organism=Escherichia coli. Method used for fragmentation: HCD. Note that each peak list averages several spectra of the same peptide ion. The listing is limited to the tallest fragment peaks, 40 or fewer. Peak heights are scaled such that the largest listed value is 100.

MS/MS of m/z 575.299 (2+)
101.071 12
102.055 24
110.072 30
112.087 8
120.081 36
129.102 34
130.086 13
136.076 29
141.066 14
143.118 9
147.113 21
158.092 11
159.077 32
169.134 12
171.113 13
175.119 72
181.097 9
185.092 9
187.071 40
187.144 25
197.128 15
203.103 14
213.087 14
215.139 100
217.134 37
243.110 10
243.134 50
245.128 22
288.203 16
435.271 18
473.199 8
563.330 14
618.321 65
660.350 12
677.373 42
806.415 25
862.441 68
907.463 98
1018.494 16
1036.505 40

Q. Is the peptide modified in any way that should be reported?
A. No reportable modification.

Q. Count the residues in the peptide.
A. 9 residues in total.

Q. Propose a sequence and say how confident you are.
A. IETENQFLR
Reliability: 0.99

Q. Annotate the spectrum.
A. 101.071 is immonium Q | 102.055 is immonium E | 112.087 is immonium R-NH3 | 120.081 is immonium F | 158.092 is y1-NH3 | 175.119 is y1 | 215.139 is a2 | 243.110 is internal NQ | 243.134 is b2 | 288.203 is y2 | 435.271 is y3 | 473.199 is internal TENQ | 563.330 is y4 | 660.350 is y5-NH3 | 677.373 is y5 | 806.415 is y6 | 907.463 is y7 | 1018.494 is y8-H2O | 1036.505 is y8

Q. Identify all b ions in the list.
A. b2.

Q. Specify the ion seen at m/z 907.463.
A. m/z 907.463 is due to y7, that is, the last 7 residues (TENQFLR), charge 1+.